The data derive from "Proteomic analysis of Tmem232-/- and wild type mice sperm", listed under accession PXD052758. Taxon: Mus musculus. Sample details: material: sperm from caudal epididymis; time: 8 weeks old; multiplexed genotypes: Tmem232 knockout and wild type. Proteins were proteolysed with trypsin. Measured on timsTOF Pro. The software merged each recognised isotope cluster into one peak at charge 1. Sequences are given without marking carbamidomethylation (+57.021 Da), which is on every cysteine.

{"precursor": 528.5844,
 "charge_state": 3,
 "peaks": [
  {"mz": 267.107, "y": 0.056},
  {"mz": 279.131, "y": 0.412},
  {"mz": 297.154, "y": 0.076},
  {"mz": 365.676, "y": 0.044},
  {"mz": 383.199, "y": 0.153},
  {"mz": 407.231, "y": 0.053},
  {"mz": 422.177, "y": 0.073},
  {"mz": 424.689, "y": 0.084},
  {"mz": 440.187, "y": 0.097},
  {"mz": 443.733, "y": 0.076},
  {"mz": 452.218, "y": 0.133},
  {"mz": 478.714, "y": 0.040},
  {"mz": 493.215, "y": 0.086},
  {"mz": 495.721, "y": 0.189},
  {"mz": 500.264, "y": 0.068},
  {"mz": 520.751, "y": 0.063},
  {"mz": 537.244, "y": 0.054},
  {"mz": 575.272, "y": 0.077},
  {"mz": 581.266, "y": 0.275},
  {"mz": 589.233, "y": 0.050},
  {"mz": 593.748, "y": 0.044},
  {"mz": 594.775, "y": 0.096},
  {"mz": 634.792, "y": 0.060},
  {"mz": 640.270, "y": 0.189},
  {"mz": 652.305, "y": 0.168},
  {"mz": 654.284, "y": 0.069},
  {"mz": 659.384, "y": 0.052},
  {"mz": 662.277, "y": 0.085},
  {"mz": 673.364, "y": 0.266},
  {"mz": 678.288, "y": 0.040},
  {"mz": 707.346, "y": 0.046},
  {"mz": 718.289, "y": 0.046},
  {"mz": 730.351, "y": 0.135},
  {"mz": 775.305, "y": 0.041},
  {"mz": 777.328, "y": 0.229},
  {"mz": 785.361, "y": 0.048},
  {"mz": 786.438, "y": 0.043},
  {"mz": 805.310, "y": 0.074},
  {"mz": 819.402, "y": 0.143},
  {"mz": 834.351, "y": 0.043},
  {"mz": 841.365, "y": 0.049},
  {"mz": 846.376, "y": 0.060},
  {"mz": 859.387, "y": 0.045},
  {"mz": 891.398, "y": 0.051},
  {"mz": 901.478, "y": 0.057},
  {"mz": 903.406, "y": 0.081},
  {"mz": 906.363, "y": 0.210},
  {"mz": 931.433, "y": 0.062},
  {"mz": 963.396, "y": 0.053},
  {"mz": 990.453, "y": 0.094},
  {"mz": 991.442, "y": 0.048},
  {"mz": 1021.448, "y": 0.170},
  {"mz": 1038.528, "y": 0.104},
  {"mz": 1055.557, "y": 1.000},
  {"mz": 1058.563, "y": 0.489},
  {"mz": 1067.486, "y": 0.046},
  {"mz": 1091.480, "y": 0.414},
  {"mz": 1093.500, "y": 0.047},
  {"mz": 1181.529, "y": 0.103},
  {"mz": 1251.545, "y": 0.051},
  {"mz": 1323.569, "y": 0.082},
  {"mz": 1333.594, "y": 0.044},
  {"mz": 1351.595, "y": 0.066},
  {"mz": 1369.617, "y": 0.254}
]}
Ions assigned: y2 +PY at 279.13 | y3 +K at 407.23 | y5 2+ +EG at 297.15 | y6 +H at 730.35 | y6 2+ at 365.68 | y7 +E at 859.39 | y9 +HA at 1067.49 | y11 +GG at 1181.53 | y12 2+ +S at 634.79 | y13 +T at 1369.62 | b10 at 991.44 | y5-H2O at 575.27 | y12-NH3 at 1251.55 | y13-H2O at 1351.60 | b8-H2O at 707.35
Proposed sequence: TLTSGGHAEHEGKPY
How sure: 0.99
Mods: none
Formula: C68H102N20O24
Bonds covered: 9 of 14
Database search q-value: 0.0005
Measured neutral mass: 1582.731 Da
Peptide ends: one end was not made by the enzyme
Order not fixed by the main ion series: T1-L2, H7-A8, E11-G12, P14-Y15